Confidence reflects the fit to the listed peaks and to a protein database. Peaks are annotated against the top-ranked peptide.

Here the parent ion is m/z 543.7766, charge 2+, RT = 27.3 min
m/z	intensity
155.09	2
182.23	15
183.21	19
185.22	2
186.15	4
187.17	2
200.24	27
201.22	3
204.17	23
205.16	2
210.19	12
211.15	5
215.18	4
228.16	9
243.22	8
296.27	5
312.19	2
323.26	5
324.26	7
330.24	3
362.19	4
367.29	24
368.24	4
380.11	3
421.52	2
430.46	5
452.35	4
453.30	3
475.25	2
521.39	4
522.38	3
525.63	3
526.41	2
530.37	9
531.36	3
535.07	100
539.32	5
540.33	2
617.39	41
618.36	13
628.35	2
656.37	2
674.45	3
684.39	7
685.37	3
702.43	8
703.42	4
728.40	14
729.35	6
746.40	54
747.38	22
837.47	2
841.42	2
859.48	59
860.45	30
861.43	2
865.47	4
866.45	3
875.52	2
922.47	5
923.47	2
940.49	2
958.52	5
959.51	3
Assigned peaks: y2 204.17, y3 367.29, y4 530.37, y5 617.39, y6 746.40, y7 859.48, y8 958.52, b2 228.16, y2-H2O 186.15, y6-H2O 728.40, b2-H2O 210.19, b3-H2O 323.26, b3-NH3 324.26, b4-H2O 452.35, b5-H2O 539.32, b6-H2O 702.43, b7-H2O 865.47, b8-H2O 922.47, a2 200.24, p-H2O++ 535.07, y3 isotope 368.24, y4 isotope 531.36, y5 isotope 618.36, y6 isotope 747.38, y7 isotope 860.45, y8 isotope 959.51
Suggested sequence: QVIESYYGK
Confidence: 99%
Other candidates: none close
Monoisotopic mass: 1085.5393 Da | Share of listed intensity explained: 77%

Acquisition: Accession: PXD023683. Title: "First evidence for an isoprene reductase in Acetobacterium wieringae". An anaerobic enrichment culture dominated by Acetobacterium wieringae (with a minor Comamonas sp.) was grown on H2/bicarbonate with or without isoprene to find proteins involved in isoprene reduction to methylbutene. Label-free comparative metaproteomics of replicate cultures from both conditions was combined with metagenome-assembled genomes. Recorded for this sample: organism: enrichment culture (Acetobacterium wieringae and Comamonas sp.); material: cells; medium: H2/bicarbonate minimal medium; treatment: no isoprene; time: 10 days. The peptides result from digestion with trypsin. Spectra were recorded on Orbitrap Fusion Lumos using HCD fragmentation. Expect fragment mass errors of up to 0.5 m/z.